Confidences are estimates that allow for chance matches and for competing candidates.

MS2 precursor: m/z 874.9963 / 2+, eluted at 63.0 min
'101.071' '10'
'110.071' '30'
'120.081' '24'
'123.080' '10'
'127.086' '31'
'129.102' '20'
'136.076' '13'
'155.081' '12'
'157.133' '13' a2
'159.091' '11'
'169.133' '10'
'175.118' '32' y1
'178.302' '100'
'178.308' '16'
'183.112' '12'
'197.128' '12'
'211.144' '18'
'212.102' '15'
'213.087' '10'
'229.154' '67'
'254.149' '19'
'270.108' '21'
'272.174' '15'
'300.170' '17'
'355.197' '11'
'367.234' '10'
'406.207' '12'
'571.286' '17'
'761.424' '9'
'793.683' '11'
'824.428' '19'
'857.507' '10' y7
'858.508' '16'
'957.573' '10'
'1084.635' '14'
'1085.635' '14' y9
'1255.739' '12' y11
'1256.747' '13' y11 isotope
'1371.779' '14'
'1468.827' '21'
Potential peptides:
1) ALPPDGIQ(+0.98)VVLEELVR (0.20)
2) ALPPDGIQVVLEELVR isolated at M+1 (0.15)
Either deamidation, or the instrument picked a heavier isotope.

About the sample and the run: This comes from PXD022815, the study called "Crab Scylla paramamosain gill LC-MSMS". Species of origin: Scylla paramamosain. The peptides result from digestion with trypsin. Run on Orbitrap Fusion Lumos, fragmented with HCD.